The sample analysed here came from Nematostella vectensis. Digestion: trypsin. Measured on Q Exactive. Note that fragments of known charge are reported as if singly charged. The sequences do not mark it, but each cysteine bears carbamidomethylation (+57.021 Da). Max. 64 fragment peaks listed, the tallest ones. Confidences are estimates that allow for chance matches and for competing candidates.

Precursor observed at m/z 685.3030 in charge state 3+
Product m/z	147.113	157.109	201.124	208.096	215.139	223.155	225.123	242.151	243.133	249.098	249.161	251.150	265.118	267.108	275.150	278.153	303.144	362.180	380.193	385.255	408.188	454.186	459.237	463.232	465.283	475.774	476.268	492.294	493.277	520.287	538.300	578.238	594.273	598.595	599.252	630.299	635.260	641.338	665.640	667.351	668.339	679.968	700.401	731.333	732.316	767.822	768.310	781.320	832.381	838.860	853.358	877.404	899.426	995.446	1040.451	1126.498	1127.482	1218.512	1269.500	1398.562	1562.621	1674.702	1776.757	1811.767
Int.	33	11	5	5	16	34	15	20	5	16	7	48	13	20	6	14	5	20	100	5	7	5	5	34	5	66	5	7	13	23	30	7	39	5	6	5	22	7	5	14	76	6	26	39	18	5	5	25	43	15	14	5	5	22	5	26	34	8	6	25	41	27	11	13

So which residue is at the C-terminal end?
The residue is lysine (K).

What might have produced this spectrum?
IEHLYENCYTHMGGAMK [very high, 99%]

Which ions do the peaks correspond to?
147.113  y1 +K
278.153  y2 +M
463.232  y5 +GGA
594.273  y6 +M
731.333  y7 +H
832.381  y8 +T
995.446  y9 +Y
578.238  y10^2 +C
635.260  y11^2 +N
1398.562  y12 +E
781.320  y13^2 +Y
1674.702  y14 +L
1811.767  y15 +H
243.133  b2 +IE
380.193  b3 +H
493.277  b4 +L
899.426  b7 +YEN
853.358  b14^2
1776.757  b15 +A
225.123  b2-18
362.180  b3-18
215.139  a2
465.283  a4
223.155  HL-28 internal
249.098  EH-18 internal
251.150  HL internal
265.118  YT internal
267.108  EH internal

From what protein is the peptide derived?
GDP-mannose 4,6-dehydratase (NEMVEDRAFT_v1g248392, A7T0R9), residues 51 to 67.

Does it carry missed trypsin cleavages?
Missed cleavages: none.